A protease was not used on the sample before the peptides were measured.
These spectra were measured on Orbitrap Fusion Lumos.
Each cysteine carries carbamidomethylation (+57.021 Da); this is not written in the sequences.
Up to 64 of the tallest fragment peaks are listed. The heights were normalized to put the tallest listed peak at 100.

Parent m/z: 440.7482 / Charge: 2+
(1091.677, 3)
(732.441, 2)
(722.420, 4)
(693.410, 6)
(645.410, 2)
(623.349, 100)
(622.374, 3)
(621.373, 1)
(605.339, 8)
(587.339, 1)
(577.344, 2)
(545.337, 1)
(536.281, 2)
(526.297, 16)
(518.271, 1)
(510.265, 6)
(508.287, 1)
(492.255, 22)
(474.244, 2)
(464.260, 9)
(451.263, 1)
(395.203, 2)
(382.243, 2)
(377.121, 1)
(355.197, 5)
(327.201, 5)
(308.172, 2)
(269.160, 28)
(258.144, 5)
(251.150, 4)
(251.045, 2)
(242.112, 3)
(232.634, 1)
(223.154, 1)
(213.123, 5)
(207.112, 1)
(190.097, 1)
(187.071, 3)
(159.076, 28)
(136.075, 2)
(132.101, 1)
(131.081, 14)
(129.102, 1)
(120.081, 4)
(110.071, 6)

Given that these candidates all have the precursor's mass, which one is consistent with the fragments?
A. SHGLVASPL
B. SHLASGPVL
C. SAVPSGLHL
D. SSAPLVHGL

C, namely SAVPSGLHL. Counting the matched b and y ions gives 2 for A, 1 for B, 9 for C and 1 for D.

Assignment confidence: confident
Peak labels: y6 623.349, y2 269.160, b2 159.076, int(PSGLH) 492.255, y5 526.297, a2 131.081, y6-H2O 605.339, immonium H 110.071, b4 355.197, a4 327.201, b3 258.144, y7 722.420, y2-H2O 251.150, int(PSG) 242.112, int(SGLH) 395.203, y3 382.243, int(GLH) 308.172, y5-H2O 508.287, y1 132.101